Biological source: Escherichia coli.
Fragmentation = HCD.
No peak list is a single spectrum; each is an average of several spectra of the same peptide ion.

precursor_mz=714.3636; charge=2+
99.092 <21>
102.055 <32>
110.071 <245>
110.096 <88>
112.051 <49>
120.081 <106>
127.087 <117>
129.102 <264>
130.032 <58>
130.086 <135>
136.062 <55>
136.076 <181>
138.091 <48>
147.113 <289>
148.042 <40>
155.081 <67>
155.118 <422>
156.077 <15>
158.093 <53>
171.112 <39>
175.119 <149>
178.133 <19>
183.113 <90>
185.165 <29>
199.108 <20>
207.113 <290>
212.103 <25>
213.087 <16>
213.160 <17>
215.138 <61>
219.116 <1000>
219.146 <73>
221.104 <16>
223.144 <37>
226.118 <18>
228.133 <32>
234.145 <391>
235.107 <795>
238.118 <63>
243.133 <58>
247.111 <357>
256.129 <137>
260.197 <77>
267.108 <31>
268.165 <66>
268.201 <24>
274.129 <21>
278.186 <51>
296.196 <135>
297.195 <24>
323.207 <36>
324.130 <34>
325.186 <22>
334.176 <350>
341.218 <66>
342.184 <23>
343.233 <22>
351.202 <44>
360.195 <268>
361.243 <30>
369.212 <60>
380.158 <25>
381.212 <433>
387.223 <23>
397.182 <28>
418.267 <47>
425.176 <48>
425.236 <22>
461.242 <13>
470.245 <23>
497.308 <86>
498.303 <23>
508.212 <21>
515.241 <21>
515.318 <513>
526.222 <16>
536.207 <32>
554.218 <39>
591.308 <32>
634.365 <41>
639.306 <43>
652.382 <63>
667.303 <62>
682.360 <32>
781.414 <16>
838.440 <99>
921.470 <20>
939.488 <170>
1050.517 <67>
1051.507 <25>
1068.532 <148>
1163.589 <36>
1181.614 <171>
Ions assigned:
219.116: a2
515.318: y5
247.111: b2
147.113: y1
360.195: b3
129.102: y1-H2O
110.071: immonium H
1181.614: y11
939.488: y9
1068.532: y10
256.129: PGT internal
130.086: y1-NH3
296.196: b3-CH4SO
127.087: PG-CO internal
838.440: y8
183.113: b2-CH4SO
497.308: y5-H2O
260.197: y2
1050.517: y10-H2O
155.081: PG internal
652.382: y6
238.118: PGT-H2O internal
215.138: TL internal
369.212: PGTL internal
243.133: LE internal
425.176: TGEH internal
418.267: y4
634.365: y6-H2O
324.130: GEH internal
682.360: precursor-CH4SO 2+
591.308: y11 2+
102.055: immonium E
267.108: EH internal
361.243: y3
185.165: VL-CO internal
1051.507: y10-NH3
297.195: b3-CH4SO 13C
342.184: b3-H2O
470.245: y9 2+
498.303: y5-H2O 13C
343.233: y3-H2O
425.236: b4-CH4SO
921.470: y9-H2O
213.160: VL internal
781.414: y7
461.242: y9-H2O 2+
Match: M[+15.9949]VLETGEHPGTLK [0.99]
Mods: oxidation on M1
Formula: C61H102N16O21S
Theoretical neutral mass: 1426.7126 Da
Order taken from the database: M1-V2